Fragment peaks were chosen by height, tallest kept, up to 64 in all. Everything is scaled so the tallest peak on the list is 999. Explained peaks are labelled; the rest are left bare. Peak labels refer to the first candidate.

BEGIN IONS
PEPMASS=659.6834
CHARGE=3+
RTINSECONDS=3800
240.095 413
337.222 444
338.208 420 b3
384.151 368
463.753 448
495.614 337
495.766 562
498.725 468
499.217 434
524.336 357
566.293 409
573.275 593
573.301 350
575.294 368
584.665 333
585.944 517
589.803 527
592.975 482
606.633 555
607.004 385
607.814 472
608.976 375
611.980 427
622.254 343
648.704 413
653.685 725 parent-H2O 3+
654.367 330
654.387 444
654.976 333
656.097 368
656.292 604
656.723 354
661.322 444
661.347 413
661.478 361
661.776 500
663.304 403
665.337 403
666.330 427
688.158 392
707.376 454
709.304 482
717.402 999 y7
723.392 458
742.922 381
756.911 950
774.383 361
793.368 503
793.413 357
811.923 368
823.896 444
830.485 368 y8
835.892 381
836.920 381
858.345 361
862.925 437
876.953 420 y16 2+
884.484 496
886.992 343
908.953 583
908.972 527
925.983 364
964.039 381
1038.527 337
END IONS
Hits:
1. [Gln->pyro-Glu]-QLILVGDHC[Carbamidomethyl]QLGPVVMSK (60%)
Precursor neutral mass: 1976.028 Da

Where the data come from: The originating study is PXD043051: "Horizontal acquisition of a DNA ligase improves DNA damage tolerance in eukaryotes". The biological material was derived from Adineta vaga. Cleaved with trypsin. Measurements were performed with timsTOF Pro as the instrument.